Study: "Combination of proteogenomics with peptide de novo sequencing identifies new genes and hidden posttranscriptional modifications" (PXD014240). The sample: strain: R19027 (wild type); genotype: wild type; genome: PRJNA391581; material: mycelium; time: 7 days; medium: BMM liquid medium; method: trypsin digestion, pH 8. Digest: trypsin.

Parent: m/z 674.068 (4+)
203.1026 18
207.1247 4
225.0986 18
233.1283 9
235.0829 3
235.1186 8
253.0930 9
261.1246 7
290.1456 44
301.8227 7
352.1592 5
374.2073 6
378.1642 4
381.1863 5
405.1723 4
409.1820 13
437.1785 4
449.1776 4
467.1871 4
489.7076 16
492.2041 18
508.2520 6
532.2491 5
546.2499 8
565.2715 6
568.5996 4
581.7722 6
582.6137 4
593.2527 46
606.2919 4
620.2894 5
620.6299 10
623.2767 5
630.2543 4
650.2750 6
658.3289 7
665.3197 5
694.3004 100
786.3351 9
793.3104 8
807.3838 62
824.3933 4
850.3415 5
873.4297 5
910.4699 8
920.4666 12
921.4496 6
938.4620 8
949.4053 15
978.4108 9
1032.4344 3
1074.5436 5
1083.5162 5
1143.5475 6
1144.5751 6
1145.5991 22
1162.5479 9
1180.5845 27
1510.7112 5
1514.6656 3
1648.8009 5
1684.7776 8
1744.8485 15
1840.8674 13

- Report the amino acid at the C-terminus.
  R = arginine.

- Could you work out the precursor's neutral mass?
  By the relation M = (m/z − 1.00728) × 4, M is 2692.243 Da.

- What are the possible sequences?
  GVN[Deamidated]HVDYYPHSDKPYLLTTSDDR (high)

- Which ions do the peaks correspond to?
  y6 at 694.3004; y7 at 807.3838; y5 at 593.2527; y2 at 290.1456; y10 at 1180.5845; y4 at 492.2041; HS internal at 225.0986; TT internal at 203.1026; y15 at 1744.8485; b8 at 949.4053; b4 at 409.1820; y8 at 920.4666; b7 at 786.3351; YP-CO internal at 233.1283; N[Deamidated]H internal at 253.0930; PH internal at 235.1186; YP internal at 261.1246; b5 at 508.2520; PYL internal at 374.2073; PHSDK internal at 565.2715; VN[Deamidated]H internal at 352.1592; a4 at 381.1863; b6 at 623.2767; y3 at 405.1723; y20(4+) at 606.2919; y14(2+) at 824.3933; PH-CO internal at 207.1247; N[Deamidated]HVD internal at 467.1871; PHSD internal at 437.1785; VDY internal at 378.1642